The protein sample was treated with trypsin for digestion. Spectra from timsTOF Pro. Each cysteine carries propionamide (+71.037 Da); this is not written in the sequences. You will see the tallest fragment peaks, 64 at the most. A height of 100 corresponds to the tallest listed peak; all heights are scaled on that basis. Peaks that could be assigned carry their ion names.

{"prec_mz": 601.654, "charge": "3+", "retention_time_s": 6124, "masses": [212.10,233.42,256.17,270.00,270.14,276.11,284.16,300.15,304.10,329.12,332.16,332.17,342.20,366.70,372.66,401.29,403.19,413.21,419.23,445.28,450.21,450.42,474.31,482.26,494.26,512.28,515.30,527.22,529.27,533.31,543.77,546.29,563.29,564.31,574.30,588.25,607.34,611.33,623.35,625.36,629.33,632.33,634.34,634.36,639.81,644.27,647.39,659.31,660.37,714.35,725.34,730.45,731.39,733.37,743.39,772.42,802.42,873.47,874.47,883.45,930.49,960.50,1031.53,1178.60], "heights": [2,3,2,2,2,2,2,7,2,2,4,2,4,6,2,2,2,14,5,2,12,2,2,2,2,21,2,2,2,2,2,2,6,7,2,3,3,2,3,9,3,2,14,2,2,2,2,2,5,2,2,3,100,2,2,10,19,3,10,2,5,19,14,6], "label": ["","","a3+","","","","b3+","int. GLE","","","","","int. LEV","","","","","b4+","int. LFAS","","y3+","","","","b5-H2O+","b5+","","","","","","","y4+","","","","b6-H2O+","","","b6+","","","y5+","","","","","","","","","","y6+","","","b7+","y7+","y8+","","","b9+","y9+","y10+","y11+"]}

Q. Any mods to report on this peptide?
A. Yes. To be listed: acetylation on the N-terminus.

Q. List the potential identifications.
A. [+42.0106]-AGLEVLFASAAPAITCR
Confidence in the match: confident

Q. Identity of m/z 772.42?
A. Assignment for m/z 772.42: b7+, i.e. the first 7 residues (AGLEVLF), charge 1+.